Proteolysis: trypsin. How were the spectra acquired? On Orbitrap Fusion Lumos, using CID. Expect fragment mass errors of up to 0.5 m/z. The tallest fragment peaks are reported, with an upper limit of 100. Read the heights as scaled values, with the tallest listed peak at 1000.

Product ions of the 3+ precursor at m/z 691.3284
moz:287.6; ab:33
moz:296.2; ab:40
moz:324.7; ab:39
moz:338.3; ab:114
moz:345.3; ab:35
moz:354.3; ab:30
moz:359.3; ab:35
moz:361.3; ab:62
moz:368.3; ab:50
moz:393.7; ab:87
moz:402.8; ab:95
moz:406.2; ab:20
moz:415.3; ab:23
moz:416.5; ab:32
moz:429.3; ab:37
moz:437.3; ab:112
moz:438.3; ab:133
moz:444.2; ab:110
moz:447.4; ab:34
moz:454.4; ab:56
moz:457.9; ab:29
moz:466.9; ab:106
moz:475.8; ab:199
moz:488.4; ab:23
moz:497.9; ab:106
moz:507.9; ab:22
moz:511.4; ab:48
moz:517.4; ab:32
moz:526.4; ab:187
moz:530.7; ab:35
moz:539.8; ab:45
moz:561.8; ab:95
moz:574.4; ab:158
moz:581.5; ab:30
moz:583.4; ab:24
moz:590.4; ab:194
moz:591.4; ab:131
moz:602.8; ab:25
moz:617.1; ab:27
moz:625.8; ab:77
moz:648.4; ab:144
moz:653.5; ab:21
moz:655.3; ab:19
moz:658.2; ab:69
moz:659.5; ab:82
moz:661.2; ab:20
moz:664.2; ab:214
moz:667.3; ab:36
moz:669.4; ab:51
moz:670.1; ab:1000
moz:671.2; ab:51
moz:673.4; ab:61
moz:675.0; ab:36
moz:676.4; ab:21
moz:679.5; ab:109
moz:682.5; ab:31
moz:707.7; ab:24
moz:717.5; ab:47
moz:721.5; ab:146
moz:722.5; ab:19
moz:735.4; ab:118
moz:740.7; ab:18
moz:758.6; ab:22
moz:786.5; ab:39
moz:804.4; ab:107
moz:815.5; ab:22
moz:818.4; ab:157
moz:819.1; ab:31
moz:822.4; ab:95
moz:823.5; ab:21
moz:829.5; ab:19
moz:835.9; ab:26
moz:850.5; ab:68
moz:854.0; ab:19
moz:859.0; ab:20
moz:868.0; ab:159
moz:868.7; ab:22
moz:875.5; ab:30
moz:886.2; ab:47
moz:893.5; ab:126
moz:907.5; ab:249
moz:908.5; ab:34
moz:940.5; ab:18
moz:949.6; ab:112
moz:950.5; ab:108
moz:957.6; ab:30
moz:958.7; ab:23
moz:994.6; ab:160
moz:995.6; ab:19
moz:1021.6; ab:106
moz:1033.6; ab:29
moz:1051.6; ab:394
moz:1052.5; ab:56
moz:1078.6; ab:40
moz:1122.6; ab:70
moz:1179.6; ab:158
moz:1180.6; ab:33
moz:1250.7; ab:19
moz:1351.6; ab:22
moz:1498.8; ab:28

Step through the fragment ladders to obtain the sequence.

Converting the precursor at m/z 691.3284 (3+) to neutral mass gives 2070.963 Da.

With water plus a proton (19.018) as the starting point, the y ladder from the C-terminus reads:
y2 338.3: +319.3 = a gap that could be R + Y
y3 437.3: +99.0 = V
y4 574.4: +137.1 = H
y5 721.5: +147.1 = F
y6 850.5: +129.0 = E
y7 907.5: +57.0 = G
y8 994.6: +87.1 = S
y9 1051.6: +57.0 = G
y10 1122.6: +71.0 = A
y11 1179.6: +57.0 = G
y12 1250.7: +71.1 = A
Going from the last y ion to the whole peptide (MH+): 821.3 = a gap (residues unknown)

The b-ion series, read from the N-terminus, with a start of 1.007 (one proton):
b1 345.3: +344.3 = D with the terminal +229.16
b? 648.4: +303.1 = a gap that could be F + R, or M(+15.99) + R
b? 735.4: +87.0 = S
b? 822.4: +87.0 = S
b? 893.5: +71.1 = A
b? 1021.6: +128.1 = a gap that could be Q, or A + G
b? 1078.6: +57.0 = G
b? 1351.6: +273.0 = a gap that could be C(+57.02) + L/I, or S + W
b? 1498.8: +147.2 = F

Result: [TMT6plex]-D[303.1]SSAGAGSGEFHV[319.3], incomplete where a mass is shown.

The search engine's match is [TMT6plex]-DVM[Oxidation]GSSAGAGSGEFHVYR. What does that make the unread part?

VM[Oxidation]G weighs 303.125, for the gap of 303.1.
YR weighs 319.164, for the gap of 319.3.
The peptide's calculated mass is 2070.963 Da.

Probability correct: 0.99
Assigned peaks:
338.3,y2
345.3,b1
361.3,y5(2+)
437.3,y3
454.4,y7(2+)
475.8,y14(3+) or b8(2+)
497.9,y8(2+)
511.4,b9(2+)
526.4,y9(2+)
561.8,y10(2+)
574.4,y4
583.4,b11(2+)
590.4,y11(2+)
625.8,y12(2+)
648.4,b4
669.4,y13(2+)
676.4,b13(2+)
721.5,y5
722.5,y5+i
735.4,b5
804.4,b6-18
818.4,b15(2+)
822.4,b6
823.5,b6+i
850.5,y6
868.0,b16(2+)
875.5,b7-18
893.5,b7
907.5,y7
908.5,y7+i
949.6,b17(2+)
994.6,y8
995.6,y8+i
1021.6,b9
1033.6,y9-18
1051.6,y9
1052.5,y9+i
1078.6,b10
1122.6,y10
1179.6,y11
1180.6,y11+i
1250.7,y12
1351.6,b13
1498.8,b14